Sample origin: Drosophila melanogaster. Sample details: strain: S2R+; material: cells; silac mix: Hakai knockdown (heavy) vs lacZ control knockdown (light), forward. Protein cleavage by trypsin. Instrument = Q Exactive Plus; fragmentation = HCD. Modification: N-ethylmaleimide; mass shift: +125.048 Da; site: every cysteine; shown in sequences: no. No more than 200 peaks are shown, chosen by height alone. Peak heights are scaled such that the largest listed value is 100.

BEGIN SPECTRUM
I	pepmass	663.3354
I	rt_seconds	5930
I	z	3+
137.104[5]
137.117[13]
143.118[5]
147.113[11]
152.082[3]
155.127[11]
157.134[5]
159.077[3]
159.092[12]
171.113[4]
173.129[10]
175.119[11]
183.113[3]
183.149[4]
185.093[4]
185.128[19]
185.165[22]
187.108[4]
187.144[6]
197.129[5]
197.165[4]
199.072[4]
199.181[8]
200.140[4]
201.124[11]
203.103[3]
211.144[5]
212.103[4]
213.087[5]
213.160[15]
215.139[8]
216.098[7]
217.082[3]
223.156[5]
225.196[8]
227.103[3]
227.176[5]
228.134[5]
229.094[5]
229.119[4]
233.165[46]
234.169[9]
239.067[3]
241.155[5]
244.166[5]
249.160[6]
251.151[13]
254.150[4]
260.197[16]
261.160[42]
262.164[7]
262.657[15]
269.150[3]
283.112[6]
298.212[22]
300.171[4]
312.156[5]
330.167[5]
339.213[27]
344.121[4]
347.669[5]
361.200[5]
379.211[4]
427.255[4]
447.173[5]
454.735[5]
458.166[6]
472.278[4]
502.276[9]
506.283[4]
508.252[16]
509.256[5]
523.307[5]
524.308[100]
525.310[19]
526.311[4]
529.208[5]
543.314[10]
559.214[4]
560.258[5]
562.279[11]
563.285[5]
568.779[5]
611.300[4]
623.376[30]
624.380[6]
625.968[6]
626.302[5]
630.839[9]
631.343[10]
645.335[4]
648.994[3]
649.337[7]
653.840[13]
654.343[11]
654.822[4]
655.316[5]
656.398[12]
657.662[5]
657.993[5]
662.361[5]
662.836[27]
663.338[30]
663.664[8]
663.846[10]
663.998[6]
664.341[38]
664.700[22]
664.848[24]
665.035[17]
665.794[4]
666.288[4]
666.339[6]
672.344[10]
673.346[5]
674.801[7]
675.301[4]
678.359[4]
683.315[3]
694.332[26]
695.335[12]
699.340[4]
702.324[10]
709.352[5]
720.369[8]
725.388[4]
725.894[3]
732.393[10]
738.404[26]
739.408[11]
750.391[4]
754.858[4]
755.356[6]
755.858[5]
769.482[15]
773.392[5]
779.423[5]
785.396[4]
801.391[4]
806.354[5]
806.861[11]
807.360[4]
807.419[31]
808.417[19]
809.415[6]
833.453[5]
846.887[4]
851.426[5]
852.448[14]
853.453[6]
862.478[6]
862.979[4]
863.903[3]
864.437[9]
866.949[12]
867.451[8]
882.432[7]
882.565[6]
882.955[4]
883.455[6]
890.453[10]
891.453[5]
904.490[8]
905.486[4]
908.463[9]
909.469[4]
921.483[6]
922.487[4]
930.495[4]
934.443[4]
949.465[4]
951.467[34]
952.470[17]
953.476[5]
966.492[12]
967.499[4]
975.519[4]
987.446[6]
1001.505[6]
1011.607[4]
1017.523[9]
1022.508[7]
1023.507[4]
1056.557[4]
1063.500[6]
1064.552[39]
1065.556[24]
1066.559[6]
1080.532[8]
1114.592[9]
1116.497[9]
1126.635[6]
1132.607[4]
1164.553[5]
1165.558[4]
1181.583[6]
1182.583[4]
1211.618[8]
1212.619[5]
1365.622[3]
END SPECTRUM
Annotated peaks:
y4 524.31
b6 807.42
prec^3 663.34
y5 623.38
y6 738.40
b5 694.33
y2 298.21
b6 isotope 808.42
y4 isotope 525.31
y1 185.13
b4 508.25
y4^2 262.66
y7 852.45
b2 251.15
immonium W 159.09
y8 966.49
b5 isotope 695.34
y6 isotope 739.41
b7-H2O 890.45
b7 908.46
y9 1080.53
b11-NH3^2 674.80
b8 1022.51
y5 isotope 624.38
int NNND 458.17
b6 2nd isotope 809.42
a5 666.34
y7 isotope 853.45
y10 1181.58
y9-NH3 1063.50
b7-H2O isotope 891.45
a6 779.42
b9^2 568.78
b5^2 347.67
y10-NH3 1164.55
int DVP 312.16
prec-NH3^3 isotope 657.99
prec-NH3^3 657.66
a2 223.16
b7^2 454.74
b3-H2O 361.20
b4 isotope 509.26
b11-NH3^2 isotope 675.30
y10-NH3 isotope 1165.56
y8 isotope 967.50
b7 isotope 909.47
b8 isotope 1023.51
y3 427.26
b3 379.21
y10 isotope 1182.58
y4 2nd isotope 526.31
y8-NH3 949.47
int NND 344.12
b11^2 683.32
b11 1365.62
ID: HLQEWLTNNNDVPELR[Label:13C(6)15N(4)] (0.99)
PTMs: a heavy SILAC label on R16 | Elemental formula: C80[13C]6H132N22[15N]4O28 | Calculated monoisotopic mass: 1986.9787 Da | Precursor error: +2.8 ppm | Residues the ladder does not order: H1-L2